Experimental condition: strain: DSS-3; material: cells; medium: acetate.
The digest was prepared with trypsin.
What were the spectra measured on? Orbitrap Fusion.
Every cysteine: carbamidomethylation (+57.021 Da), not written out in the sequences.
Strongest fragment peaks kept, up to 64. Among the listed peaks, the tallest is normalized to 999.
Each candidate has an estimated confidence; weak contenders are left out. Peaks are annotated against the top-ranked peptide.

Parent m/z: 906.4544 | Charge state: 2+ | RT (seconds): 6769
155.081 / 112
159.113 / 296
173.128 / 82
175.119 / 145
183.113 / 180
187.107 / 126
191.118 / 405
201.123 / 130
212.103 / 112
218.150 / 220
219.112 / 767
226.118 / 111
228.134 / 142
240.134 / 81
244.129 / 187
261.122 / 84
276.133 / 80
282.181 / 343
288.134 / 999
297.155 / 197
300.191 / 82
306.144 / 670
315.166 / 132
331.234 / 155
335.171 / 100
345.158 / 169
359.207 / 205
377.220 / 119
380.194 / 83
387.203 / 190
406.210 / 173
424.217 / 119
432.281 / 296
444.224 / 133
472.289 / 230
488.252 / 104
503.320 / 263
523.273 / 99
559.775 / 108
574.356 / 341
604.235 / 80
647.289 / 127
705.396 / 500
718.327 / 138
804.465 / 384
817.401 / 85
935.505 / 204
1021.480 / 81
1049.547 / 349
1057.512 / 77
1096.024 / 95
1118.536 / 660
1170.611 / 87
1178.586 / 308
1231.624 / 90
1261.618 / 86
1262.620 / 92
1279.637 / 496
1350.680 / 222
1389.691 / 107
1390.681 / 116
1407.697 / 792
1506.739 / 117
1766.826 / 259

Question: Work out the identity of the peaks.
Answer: internal-SV-28 159.113, internal-SV 187.107, a2 191.118, y2-17 201.123, y2 218.150, b2 219.112, internal-SVG-18 226.118, internal-VGA 228.134, internal-SVG 244.129, b3-18 288.134, b3 306.144, internal-ASVG 315.166, y3 331.234, internal-NMV 345.158, b4-18 387.203, y4 432.281, b5-18 444.224, y5 503.320, y6 574.356, y7 705.396, y8 804.465, y9 935.505, y10 1049.547, y11 1178.586, y12-18 1261.618, y12-17 1262.620, y12 1279.637, y13 1350.680, y14-18 1389.691, y14-17 1390.681, y14 1407.697

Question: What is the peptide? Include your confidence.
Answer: FASVGATENMVMAATLAK, 99%